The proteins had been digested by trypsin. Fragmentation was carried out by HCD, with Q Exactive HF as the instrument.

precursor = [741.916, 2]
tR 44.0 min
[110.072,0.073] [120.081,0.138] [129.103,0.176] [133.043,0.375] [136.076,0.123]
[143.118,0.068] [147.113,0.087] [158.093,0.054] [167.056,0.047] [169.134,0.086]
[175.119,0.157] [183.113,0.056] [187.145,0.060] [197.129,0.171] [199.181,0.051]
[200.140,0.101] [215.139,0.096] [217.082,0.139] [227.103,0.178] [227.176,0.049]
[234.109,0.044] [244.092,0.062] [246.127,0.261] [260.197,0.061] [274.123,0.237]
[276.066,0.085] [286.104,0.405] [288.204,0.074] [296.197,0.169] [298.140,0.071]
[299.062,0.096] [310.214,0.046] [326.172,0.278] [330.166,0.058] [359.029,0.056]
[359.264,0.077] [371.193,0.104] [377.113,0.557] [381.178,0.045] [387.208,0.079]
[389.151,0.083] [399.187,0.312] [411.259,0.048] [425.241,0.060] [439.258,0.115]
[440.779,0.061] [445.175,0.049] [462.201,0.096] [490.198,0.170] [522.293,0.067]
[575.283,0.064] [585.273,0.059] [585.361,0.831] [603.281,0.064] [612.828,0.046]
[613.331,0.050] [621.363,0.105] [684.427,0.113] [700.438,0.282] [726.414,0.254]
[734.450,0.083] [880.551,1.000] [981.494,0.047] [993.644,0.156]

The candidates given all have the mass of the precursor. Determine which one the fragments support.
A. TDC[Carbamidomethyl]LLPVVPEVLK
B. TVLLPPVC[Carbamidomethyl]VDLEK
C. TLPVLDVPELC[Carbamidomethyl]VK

A
Matching b and y ions: 12 for A, 1 for B and 3 for C.

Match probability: 99%
Peak labels:
m/z 880.551: y8
m/z 585.361: y5
m/z 377.113: b3
m/z 133.043: imm C(cam)
m/z 326.172: int VPE
m/z 129.103: y1-H2O
m/z 490.198: b4
m/z 296.197: int PVV
m/z 993.644: y9
m/z 217.082: b2
m/z 439.258: int PEVL
m/z 684.427: y6
m/z 621.363: int PVVPEV
m/z 462.201: a4
m/z 147.113: y1
m/z 389.151: int DC[Carbamidomethyl]L
m/z 387.208: int C[Carbamidomethyl]LL
m/z 359.264: y3
m/z 522.293: int PVVPE
m/z 575.283: a5
m/z 603.281: b5
m/z 260.197: y2
m/z 440.779: y8++
m/z 425.241: int VVPE
m/z 585.273: b5-H2O
m/z 310.214: int LPV